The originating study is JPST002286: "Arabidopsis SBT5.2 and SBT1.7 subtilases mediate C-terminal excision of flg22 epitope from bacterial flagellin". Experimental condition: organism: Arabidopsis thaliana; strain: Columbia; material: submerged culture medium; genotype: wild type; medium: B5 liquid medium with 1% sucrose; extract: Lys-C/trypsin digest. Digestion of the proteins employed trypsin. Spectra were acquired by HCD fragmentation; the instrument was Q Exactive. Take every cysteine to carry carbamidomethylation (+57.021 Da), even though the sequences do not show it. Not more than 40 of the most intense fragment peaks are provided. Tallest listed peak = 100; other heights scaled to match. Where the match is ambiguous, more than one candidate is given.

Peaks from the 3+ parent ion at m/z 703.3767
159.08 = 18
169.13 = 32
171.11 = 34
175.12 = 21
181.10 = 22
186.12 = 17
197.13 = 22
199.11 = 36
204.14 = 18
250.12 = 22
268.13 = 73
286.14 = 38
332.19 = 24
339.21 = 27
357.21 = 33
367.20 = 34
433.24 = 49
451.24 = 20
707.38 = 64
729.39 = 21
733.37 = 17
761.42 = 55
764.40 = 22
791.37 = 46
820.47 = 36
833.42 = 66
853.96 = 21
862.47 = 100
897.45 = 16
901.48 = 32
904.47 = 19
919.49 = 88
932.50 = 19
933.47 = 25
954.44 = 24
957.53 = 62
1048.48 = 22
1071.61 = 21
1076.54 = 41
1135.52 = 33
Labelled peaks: 159.08 is b2 | 186.12 is y2-H2O | 204.14 is y2 | 286.14 is internal IDG | 332.19 is y4 | 357.21 is internal KID | 433.24 is y5 | 451.24 is y11-H2O 2+ | 761.42 is y9 | 833.42 is b9 | 862.47 is y10 | 901.48 is y11-H2O | 919.49 is y11 | 932.50 is b10 | 1076.54 is b12
Putative peptide: GTGGKIDGFVSGIGTGGTITGAGK
Confidence in the match: 0.90
Alternatives: none in contention
PTMs: none
Molecular formula: C90H150N26O32
Intensity explained: 45%
Bonds covered: 10 of 23
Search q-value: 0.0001
Observed mass: 2107.108 Da
Residues whose order the peaks leave open: G1-T2, G3-F9, S11-G12, G16-I19, G21-A22, G23-K24